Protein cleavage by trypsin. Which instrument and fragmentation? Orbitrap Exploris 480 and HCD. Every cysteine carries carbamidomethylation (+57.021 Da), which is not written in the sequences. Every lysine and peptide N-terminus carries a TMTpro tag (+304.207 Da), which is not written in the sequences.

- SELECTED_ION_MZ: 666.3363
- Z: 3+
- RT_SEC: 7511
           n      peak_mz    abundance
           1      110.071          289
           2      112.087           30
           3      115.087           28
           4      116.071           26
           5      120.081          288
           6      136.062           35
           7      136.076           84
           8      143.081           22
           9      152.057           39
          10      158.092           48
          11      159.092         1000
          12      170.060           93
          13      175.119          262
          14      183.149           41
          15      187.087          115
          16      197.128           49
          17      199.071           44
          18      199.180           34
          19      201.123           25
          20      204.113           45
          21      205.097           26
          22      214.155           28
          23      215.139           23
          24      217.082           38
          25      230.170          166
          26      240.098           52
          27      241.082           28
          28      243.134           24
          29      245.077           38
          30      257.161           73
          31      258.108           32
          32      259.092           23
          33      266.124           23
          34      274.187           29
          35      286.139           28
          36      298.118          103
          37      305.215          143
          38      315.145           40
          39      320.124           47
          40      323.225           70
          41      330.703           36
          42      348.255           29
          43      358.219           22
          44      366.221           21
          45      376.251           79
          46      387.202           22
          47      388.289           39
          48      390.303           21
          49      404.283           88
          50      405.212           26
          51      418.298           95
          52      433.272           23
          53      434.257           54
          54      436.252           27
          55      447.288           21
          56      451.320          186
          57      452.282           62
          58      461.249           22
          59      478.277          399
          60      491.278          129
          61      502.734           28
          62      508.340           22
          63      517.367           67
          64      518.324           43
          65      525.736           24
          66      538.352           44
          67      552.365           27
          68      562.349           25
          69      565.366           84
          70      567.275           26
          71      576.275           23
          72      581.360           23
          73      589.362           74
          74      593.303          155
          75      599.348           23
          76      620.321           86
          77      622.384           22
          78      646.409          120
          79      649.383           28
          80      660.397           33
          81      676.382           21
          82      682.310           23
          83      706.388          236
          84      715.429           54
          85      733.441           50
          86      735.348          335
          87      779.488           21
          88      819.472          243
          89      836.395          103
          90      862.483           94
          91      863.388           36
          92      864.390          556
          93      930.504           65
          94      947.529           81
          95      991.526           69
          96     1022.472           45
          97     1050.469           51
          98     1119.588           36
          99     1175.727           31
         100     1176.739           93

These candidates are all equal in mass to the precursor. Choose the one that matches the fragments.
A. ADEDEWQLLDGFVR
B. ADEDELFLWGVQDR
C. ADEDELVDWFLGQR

A, peptide ADEDEWQLLDGFVR. Matched b and y ions per candidate: 13 for A, 6 for B and 6 for C.

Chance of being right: 99%
Annotation: y1 (175.119); y2 (274.187); y4 (478.277); y5 (593.303); y6 (706.388); y7 (819.472); y8 (947.529); b1 (376.251); b2 (491.278); b3 (620.321); b4 (735.348); b5 (864.390); b6 (1050.469); y1-17 (158.092); y2-17 (257.161); y4-17 (461.249); y5-17 (576.275); y8-17 (930.504); a1 (348.255); a5 (836.395); a6 (1022.472); internal GF (205.097); internal DE-28 (217.082); internal DE (245.077); internal LDG (286.139); internal WQ (315.145); internal DGF (320.124); R-17 immonium (112.087); F immonium (120.081); W immonium (159.092); tag ion (305.215)